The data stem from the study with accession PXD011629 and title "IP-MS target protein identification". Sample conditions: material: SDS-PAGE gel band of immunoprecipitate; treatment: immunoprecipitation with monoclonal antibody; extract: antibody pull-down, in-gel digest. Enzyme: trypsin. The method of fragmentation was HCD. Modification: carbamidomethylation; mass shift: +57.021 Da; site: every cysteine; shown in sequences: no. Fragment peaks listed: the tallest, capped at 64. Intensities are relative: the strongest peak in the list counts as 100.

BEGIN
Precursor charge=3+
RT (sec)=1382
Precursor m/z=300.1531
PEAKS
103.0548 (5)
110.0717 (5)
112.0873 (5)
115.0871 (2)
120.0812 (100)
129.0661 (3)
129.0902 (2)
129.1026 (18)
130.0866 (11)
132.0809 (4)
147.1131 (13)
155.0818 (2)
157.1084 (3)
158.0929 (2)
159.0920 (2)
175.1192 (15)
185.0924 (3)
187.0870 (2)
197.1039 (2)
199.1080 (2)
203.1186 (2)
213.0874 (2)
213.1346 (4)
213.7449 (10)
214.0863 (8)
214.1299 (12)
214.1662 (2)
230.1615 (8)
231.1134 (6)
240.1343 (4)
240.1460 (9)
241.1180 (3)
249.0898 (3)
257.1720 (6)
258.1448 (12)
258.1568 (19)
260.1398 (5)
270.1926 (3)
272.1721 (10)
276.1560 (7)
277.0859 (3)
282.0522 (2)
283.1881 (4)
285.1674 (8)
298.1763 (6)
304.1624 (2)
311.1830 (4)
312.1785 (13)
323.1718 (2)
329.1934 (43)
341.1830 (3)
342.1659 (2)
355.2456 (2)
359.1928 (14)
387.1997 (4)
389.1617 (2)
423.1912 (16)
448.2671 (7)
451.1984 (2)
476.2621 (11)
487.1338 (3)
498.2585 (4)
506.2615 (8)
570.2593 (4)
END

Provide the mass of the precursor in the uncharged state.
897.437 Da [(m/z − 1.00728) × 3].

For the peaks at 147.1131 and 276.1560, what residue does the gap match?
Peak-to-peak difference 129.0429; matches glutamate (E), residue mass 129.0426.

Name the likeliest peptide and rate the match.
RTAFM[Oxidation]EK
Probability: 0.99

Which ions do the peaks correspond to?
112.0873  imm. R-NH3
120.0812  imm. F
129.1026  y1-H2O
130.0866  y1-NH3
147.1131  y1
230.1615  a2
240.1460  b2-H2O
249.0898  internal M[Oxidation]E-CO
258.1448  y2-H2O
258.1568  b2
276.1560  y2
277.0859  internal M[Oxidation]E
311.1830  b3-H2O
329.1934  b3
359.1928  y3-CH4SO
423.1912  y3
448.2671  a4
476.2621  b4
506.2615  y4-CH4SO
570.2593  y4

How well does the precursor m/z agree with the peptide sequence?
The error is -0.4 ppm, given a calculated m/z of 300.1532.

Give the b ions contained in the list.
b2, b3 and b4.

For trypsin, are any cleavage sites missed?
It contains 1, located after R1.

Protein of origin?
Ribosomal oxygenase 1 (RIOX1, Q9H6W3, Homo sapiens), residues 474 to 480.